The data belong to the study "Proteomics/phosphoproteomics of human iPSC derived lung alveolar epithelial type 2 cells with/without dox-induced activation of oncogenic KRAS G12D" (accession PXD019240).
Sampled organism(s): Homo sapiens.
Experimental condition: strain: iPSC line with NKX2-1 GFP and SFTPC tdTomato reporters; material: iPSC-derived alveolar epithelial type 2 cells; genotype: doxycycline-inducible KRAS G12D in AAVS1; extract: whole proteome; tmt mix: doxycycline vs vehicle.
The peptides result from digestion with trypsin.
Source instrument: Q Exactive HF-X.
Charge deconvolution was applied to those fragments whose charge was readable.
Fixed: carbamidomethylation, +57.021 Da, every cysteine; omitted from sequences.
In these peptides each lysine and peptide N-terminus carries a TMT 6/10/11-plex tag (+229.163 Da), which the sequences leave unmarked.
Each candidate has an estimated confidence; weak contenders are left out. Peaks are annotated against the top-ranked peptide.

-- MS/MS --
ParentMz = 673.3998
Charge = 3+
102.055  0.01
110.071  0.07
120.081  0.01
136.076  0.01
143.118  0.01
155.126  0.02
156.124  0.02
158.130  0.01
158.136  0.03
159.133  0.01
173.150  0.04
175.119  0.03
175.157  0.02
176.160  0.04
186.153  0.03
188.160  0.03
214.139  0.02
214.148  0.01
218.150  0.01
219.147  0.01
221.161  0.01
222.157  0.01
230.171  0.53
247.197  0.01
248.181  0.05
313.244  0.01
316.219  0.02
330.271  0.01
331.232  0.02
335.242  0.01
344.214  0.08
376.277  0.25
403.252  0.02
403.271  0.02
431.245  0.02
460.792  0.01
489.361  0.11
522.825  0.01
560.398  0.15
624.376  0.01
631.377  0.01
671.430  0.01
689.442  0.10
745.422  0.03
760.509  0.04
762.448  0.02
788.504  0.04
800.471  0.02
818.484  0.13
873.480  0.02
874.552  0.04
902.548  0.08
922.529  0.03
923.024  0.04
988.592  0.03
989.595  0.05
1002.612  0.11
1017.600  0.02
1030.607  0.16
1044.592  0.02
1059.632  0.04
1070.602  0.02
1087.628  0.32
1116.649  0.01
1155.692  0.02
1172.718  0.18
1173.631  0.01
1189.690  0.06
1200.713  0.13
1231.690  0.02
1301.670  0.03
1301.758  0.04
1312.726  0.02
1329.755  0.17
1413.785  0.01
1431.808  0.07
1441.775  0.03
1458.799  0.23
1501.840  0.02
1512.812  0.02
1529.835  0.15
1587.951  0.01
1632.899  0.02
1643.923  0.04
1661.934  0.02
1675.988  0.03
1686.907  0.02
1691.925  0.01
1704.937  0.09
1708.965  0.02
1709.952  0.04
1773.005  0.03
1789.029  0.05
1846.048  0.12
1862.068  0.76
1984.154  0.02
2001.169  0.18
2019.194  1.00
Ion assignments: 230.171 -> tag ion; 1087.628 -> b6; 376.277 -> y1; 1458.799 -> b9; 1172.718 -> a7; 1329.755 -> b8; 1030.607 -> b5; 1529.835 -> b10; 560.398 -> y3; 1200.713 -> b7; 818.484 -> y5; 489.361 -> y2; 1002.612 -> a5; 689.442 -> y4; 344.214 -> b1; 902.548 -> b4; 760.509 -> a3; 788.504 -> b3; 1059.632 -> a6; 1301.758 -> a8; 874.552 -> a4; 1441.775 -> b9-NH3; 988.592 -> y7; 800.471 -> y5-H2O; 431.245 -> b2; 316.219 -> a1; 1512.812 -> b10-NH3; 1312.726 -> b8-NH3; 1501.840 -> a10; 403.252 -> a2; 1070.602 -> b6-NH3; 671.430 -> y4-H2O; 1587.951 -> y10; 1116.649 -> y8; 102.055 -> immonium E
Peptide matches:
1. NSKNQGIEEALK: 99%
Elemental formula: C79[13C]12H155N20[15N]3O27
Calculated monoisotopic mass: 2017.1776 Da
Precursor mass error: -0.0 ppm
Matched intensity: 49%
Source protein: Vinculin (VCL, P18206)
Taxon: Homo sapiens
Precursor neutral mass: 2017.178 Da
Order taken from the database: none